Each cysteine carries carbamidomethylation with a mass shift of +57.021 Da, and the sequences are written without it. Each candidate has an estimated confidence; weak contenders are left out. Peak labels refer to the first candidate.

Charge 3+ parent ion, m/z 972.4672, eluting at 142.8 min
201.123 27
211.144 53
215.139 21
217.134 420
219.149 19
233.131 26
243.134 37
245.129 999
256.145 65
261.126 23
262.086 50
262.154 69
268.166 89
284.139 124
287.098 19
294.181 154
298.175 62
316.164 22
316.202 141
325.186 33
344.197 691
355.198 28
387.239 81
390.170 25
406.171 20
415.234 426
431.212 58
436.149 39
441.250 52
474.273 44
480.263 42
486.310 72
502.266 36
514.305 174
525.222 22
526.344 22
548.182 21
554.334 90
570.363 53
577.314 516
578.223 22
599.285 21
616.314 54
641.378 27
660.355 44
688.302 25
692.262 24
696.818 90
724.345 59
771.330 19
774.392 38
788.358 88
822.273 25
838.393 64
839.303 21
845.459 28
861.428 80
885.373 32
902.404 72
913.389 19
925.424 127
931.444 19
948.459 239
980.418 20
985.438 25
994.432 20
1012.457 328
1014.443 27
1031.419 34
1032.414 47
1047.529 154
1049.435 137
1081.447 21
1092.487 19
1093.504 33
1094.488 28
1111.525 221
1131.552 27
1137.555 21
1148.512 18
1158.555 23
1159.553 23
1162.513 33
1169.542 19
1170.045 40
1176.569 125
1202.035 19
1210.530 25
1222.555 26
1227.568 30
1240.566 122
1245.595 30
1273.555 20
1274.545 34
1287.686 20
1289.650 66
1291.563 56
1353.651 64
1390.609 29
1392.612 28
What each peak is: 268.166 b3, 287.098 internal NGD, 294.181 y2, 298.175 internal PIS, 344.197 internal VPF, 355.198 internal PISG, 387.239 a4, 390.170 internal M(ox)LE, 406.171 internal SGFN, 415.234 b4, 436.149 internal SSNM(ox), 441.250 internal PFVP, 480.263 y3, 486.310 a5, 502.266 internal PISGF, 514.305 b5, 554.334 internal PFVPI, 577.314 y4, 616.314 internal PISGFN, 660.355 y5-CH4SO, 724.345 y5, 774.392 y6-CH4SO, 838.393 y6, 861.428 y7-CH4SO, 885.373 y15-NH3++, 925.424 y7, 948.459 y8-CH4SO, 1012.457 y8, 1047.529 y9-CH4SO, 1094.488 y9-NH3, 1111.525 y9, 1176.569 y10-CH4SO, 1222.555 y10-H2O, 1240.566 y10, 1289.650 y11-CH4SO, 1353.651 y11
Match: AVPFVPISGFNGDNM(ox)LEVSSNM(ox)PWFK
Match probability: 99%
Also possible: none
Chemical formula: C133H195N31O39S2
Calculated mass: 2914.3670 Da
Backbone bonds with an ion: 13 of 25
Protein match: Elongation factor 1-alpha (eef-1A.1, P53013)
Residues the ladder does not order: A1-P3, P6-M15, F25-K26

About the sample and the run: The study's record names Caenorhabditis elegans and Homo sapiens. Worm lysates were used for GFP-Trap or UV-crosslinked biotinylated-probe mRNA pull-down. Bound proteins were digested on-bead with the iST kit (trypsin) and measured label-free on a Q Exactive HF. Proteins were cut into peptides with trypsin. The instrument in this experiment was Q Exactive HF; ions were fragmented by HCD.